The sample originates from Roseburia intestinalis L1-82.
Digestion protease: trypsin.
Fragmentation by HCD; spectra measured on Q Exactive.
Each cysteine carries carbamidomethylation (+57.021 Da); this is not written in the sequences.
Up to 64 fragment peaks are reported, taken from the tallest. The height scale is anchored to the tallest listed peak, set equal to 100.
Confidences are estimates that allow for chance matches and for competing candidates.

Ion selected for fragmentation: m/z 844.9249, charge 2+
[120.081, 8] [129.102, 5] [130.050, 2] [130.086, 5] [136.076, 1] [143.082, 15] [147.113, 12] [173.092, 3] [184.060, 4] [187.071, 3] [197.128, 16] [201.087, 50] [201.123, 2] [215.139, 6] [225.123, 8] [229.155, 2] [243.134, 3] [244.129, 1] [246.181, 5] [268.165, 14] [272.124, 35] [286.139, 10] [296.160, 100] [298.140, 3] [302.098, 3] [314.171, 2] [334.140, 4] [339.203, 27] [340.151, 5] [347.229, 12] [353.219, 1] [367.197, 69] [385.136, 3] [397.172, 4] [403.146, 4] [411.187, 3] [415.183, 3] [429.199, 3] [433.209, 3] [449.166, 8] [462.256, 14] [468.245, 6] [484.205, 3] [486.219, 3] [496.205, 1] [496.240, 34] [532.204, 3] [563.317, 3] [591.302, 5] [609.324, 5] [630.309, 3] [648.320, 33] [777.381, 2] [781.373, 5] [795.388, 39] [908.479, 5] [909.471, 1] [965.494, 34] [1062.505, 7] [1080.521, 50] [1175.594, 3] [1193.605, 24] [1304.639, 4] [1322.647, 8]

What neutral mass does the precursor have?
Neutral mass = 2 × (m/z − 1.00728) = 1687.835 Da.

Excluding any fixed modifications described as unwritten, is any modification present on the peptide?
Reportable modification: yes; cyclisation to pyroglutamate on the N-terminus.

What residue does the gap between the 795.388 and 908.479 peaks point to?
The difference is 113.091, which corresponds to leucine or isoleucine (L/I), residue mass 113.084.

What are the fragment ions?
147.113 y1+, 246.181 y2+, 347.229 y3+, 462.256 y4+, 591.302 y5+, 648.320 y6+, 795.388 y7+, 908.479 y8+, 965.494 y9+, 1080.521 y10+, 1193.605 y11+, 1322.647 y12+, 225.123 b2+, 296.160 b3+, 367.197 b4+, 496.240 b5+, 609.324 b6+, 781.373 b8+, 129.102 y1-H2O+, 130.086 y1-NH3+, 229.155 y2-NH3+, 630.309 y6-H2O+, 777.381 y7-H2O+, 1062.505 y10-H2O+, 1175.594 y11-H2O+, 1304.639 y12-H2O+, 197.128 a2+, 268.165 a3+, 339.203 a4+, 468.245 a5+, 143.082 int. AA, 173.092 int. AE-CO, 187.071 int. GE, 201.087 int. AE, 201.123 int. TV, 215.139 int. EI-CO, 243.134 int. EI, 272.124 int. AAE, 286.139 int. IDG, 302.098 int. GED, 314.171 int. AEI, 334.140 int. FGE, 403.146 int. GEDT, 415.183 int. EIDG, 429.199 int. AEID, 433.209 int. DGLF, 449.166 int. FGED, 120.081 F immonium

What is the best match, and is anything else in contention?
(-17.03)-QIAAEIDGLFGEDTVK
Confidence: 99%
Also possible: -

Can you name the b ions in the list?
b2, b3, b4, b5, b6 and b8.

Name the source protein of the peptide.
Tail assembly chaperone (RIL182_02237, C7GBZ8), residues 92 to 107.

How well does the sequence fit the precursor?
Calculated m/z 844.9225 implies an error of +2.8 ppm.